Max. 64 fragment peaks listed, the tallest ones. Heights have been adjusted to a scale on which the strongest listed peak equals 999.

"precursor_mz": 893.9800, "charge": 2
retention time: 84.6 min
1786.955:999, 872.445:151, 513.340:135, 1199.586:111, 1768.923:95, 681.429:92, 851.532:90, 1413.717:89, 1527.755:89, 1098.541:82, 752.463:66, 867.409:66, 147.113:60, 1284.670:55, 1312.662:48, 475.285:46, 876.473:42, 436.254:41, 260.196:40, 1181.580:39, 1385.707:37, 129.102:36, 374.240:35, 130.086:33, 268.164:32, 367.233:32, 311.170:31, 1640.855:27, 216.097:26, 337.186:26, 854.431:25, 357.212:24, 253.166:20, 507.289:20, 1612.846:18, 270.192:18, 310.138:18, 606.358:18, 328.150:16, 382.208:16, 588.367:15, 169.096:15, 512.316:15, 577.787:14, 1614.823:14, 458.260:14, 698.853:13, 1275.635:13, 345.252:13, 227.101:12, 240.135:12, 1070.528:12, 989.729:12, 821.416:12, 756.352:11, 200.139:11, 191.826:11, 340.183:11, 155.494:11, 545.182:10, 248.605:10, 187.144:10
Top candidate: LRLESEGSPETLTNLK (secure)
Precursor error: -1.0 ppm; Bond coverage: 9 of 15; Protein match: Very-long-chain (3R)-3-hydroxyacyl-CoA dehydratase (Hacd3, A6J5D7); Organism: Rattus norvegicus; Observed mass: 1785.945 Da; Order taken from the database: L1-R2, L3-E4, S5-S8, P9-E10
Identified fragments: 129.10 (y1-H2O); 130.09 (y1-NH3); 147.11 (y1); 253.17 (b2-NH3); 260.20 (y2); 270.19 (b2); 310.14 (int(PET-H2O)); 328.15 (int(PET)); 357.21 (y3-NH3); 374.24 (y3); 458.26 (y8++); 475.29 (y4); 512.32 (b4); 588.37 (y5); 698.85 (b13-NH3++); 854.43 (b8-H2O); 872.45 (b8); 1098.54 (b10); 1181.58 (b11-H2O); 1199.59 (b11); 1275.64 (y12); 1284.67 (a12); 1312.66 (b12); 1413.72 (b13); 1527.76 (b14); 1612.85 (a15); 1640.86 (b15); 1786.96 (precursor)

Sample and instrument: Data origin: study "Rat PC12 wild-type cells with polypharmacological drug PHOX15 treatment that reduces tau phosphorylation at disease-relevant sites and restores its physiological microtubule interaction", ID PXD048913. The sample was prepared from Rattus norvegicus. The proteins were cleaved with trypsin. Recorded on Q Exactive.